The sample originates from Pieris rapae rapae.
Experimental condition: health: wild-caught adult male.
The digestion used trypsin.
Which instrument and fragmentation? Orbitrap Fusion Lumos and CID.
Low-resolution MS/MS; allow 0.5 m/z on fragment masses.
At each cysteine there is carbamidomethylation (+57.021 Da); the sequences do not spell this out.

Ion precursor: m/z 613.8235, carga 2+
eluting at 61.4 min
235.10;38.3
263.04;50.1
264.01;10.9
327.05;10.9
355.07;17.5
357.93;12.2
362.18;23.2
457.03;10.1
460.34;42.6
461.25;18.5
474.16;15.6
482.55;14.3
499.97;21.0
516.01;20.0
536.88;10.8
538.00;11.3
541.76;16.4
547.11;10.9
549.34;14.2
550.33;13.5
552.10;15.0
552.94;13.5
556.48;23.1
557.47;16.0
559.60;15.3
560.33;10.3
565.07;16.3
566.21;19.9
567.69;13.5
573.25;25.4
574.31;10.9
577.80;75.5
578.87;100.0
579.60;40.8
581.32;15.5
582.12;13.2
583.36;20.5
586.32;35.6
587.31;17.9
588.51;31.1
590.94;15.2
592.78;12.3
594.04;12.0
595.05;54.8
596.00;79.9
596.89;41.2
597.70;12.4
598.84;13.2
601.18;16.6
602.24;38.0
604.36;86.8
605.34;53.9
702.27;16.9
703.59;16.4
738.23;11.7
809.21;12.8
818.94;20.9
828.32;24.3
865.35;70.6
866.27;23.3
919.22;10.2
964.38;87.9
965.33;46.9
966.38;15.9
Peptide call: VYVYDLNVNK
How sure: firm, 99%
Molecular formula: C57H87N13O17
Matched intensity: 27%
Bond coverage: 4 of 9
Measured neutral mass: 1225.632 Da
Residues the ladder does not order: V1-Y2, D5-L6, N7-K10
Fragment annotation: 964.38 -> y8, 604.36 -> precursor-18^2+, 865.35 -> y7, 263.04 -> b2, 965.33 -> y8 13C, 235.10 -> a2, 866.27 -> y7 13C, 362.18 -> b3, 702.27 -> y6, 474.16 -> y4